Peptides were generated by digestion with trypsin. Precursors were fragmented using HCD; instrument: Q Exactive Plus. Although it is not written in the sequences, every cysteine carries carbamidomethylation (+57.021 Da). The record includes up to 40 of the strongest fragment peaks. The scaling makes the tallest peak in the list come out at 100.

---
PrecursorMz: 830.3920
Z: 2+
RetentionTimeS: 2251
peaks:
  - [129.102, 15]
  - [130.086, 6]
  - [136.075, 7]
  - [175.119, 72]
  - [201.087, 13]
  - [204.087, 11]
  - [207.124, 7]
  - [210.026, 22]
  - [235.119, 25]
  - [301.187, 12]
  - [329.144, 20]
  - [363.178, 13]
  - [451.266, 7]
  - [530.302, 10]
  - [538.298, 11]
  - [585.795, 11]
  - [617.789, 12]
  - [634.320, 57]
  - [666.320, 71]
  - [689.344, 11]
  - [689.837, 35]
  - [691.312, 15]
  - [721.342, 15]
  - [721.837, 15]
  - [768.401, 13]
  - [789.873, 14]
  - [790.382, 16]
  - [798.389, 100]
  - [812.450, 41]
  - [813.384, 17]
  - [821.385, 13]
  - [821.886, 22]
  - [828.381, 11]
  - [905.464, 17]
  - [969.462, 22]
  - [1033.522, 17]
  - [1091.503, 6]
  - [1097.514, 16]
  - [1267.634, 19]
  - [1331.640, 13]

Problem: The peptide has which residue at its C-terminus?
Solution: R = arginine.

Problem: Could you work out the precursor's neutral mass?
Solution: That works out to 1658.769 Da: (m/z − 1.00728) × 2.

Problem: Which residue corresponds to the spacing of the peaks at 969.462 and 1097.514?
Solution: Observed 128.052, residue mass 128.059, matched to glutamine (Q).

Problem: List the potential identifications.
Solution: AEQPHQHAM[Oxidation]YYLR [0.99]

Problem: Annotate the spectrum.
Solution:
175.119: y1
451.266: y3
969.462: y7
1097.514: y8
617.789: y9^2
1331.640: y10
666.320: y10^2
201.087: b2
329.144: b3
691.312: b6
828.381: b7
768.401: y6-CH4SO
905.464: y7-CH4SO
1033.522: y8-CH4SO
585.795: y9-CH4SO^2
1267.634: y10-CH4SO
634.320: y10-CH4SO^2
721.837: y11-NH3^2
798.389: prec-CH4SO^2
821.385: prec-H2O^2
821.886: prec-NH3^2
363.178: QPH internal
136.075: imm. Y

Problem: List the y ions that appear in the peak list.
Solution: y1, y3, y7, y8, y9 and y10.

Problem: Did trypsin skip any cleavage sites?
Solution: There are none.

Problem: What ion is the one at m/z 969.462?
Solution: That peak, m/z 969.462, is y7: the last 7 residues (HAMYYLR), charge 1+.